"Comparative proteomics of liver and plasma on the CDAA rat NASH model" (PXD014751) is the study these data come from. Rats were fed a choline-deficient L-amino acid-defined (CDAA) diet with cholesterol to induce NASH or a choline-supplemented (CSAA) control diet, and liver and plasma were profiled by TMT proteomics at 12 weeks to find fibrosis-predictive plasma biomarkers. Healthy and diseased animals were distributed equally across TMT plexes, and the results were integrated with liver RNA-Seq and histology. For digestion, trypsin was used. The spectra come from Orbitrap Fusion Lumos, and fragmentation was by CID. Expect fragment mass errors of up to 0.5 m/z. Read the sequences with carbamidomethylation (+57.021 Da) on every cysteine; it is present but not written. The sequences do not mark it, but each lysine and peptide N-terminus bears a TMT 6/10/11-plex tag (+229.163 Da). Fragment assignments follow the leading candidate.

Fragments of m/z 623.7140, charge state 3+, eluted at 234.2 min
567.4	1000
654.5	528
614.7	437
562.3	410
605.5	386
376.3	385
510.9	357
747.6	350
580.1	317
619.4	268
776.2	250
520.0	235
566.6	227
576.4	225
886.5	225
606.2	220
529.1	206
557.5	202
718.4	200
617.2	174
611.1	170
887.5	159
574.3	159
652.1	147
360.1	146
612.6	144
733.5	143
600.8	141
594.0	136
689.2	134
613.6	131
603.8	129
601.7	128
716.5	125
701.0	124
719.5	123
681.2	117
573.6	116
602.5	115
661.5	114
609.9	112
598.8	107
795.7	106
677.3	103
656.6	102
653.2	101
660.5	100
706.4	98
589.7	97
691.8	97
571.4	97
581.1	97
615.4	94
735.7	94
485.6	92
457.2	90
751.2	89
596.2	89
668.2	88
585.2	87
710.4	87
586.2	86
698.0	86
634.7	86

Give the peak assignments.
y(1) +K = 376.3, y(2) +W = 562.3, y(3) +G = 619.4, y(4) +V = 718.4, y(8)^2+ = 580.1, b(2) +NI = 457.2, b(5) +PGV = 710.4, b(8)^2+ +IQS = 520.0, b(9)^2+ +L = 576.4, b(11)^2+ +VG = 654.5, b(12)^2+ +W = 747.6, b(8)-H2O^2+ = 510.9, b(9)-H2O^2+ = 567.4, y(4) 13C = 719.5

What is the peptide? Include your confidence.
{"NIPGVIQSLVGWK": "99%"}

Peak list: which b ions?
b2, b5, b8, b9, b11 and b12.

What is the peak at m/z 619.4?
It is y(3) at m/z 619.4: the last 3 residues (GWK), charge 1+.

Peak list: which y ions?
y1, y2, y3, y4 and y8.